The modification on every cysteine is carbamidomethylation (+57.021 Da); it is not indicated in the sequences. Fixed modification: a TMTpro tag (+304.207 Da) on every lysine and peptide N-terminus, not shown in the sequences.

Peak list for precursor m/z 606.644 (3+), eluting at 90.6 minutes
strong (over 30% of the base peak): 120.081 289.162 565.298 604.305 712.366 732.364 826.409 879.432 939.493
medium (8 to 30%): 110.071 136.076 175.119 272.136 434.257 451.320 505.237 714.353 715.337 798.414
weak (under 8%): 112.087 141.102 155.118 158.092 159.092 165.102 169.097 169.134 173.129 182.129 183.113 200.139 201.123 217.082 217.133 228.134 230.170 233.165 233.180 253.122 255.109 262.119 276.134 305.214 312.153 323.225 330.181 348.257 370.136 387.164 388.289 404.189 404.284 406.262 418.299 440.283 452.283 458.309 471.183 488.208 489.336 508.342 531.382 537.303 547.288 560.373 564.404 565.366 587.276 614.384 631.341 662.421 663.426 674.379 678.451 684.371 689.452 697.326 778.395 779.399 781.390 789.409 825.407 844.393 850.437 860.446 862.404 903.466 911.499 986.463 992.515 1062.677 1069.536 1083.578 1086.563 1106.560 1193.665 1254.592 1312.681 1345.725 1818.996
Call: EMFNLFQVTDNR, 0.99
Matched intensity: 79% | From protein: Death-inducer obliterator 1 (Dido1, A0A8I5ZXE0) | Species: Rattus norvegicus
Annotation: 175.119 [y1], 289.162 [y2], 404.189 [y3], 505.237 [y4], 253.122 [y4++], 604.305 [y5], 732.364 [y6], 879.432 [y7], 992.515 [y8], 1106.560 [y9], 434.257 [b1], 565.298 [b2], 712.366 [b3], 826.409 [b4], 939.493 [b5], 1086.563 [b6], 158.092 [y1-NH3], 272.136 [y2-NH3], 387.164 [y3-NH3], 488.208 [y4-NH3], 587.276 [y5-NH3], 714.353 [y6-H2O], 715.337 [y6-NH3], 862.404 [y7-NH3], 547.288 [b2-H2O], 1069.536 [b6-NH3], 406.262 [a1], 537.303 [a2], 684.371 [a3], 798.414 [a4], 911.499 [a5], 173.129 [int VT-CO], 183.113 [int VT-H2O], 200.139 [int NL-CO], 201.123 [int VT], 217.082 [int TD], 228.134 [int NL], 262.119 [int FN], 276.134 [int FQ], 112.087 [immonium R-NH3], 120.081 [immonium F], 305.214 [tag ion]

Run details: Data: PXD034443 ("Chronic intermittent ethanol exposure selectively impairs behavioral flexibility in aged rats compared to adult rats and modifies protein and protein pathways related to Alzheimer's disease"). Sample species: Rattus norvegicus. The sample: material: hippocampus; time: young adult (8 weeks old at start); tmt mix: ethanol gavage and water gavage rats; fraction: 11. Protein cleavage by trypsin. MS/MS acquired on Q Exactive HF.